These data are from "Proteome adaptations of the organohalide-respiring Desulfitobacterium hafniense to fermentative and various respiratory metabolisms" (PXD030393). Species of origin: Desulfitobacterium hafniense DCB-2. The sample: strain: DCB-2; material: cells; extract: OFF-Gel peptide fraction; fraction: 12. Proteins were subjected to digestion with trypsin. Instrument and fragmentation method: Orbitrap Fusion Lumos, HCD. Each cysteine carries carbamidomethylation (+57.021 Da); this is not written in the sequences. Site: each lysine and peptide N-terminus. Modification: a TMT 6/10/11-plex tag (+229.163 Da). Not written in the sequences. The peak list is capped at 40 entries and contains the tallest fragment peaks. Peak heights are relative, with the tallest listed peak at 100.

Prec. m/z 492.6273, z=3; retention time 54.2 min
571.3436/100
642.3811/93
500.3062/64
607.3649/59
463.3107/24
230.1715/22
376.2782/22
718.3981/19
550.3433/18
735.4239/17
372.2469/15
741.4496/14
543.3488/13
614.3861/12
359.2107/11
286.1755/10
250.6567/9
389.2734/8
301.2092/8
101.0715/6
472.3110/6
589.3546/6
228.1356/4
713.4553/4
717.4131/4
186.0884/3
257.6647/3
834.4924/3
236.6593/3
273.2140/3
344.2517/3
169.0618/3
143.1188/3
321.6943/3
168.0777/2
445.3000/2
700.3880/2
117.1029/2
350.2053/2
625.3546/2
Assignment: AAQAAVQGSSK (near certain)
Modified residues: only the fixed ones; Molecular formula: C57[13C]8H112N16[15N]2O20; Calculated monoisotopic mass: 1474.8509 Da; Precursor error: +6.2 ppm; Intensity explained: 92%; Protein: Methyl-accepting chemotaxis sensory transducer (Dhaf_3774, B8FRN0); Location: 347-357
Fragment matches:
immonium Q	101.07
int. QG	186.09
int. VQ	228.14
whole tag	230.17
a1	273.21
b1	301.21
a2	344.25
y5-18^2+	359.21
b2	372.25
y1	376.28
y2-18	445.30
y2	463.31
a3	472.31
b3	500.31
a4	543.35
y3	550.34
b4	571.34
y4-18	589.35
y4	607.36
a5	614.39
b5-17	625.35
b5	642.38
a6	713.46
y5-18	717.41
y5-17	718.40
y5	735.42
b6	741.45
y6	834.49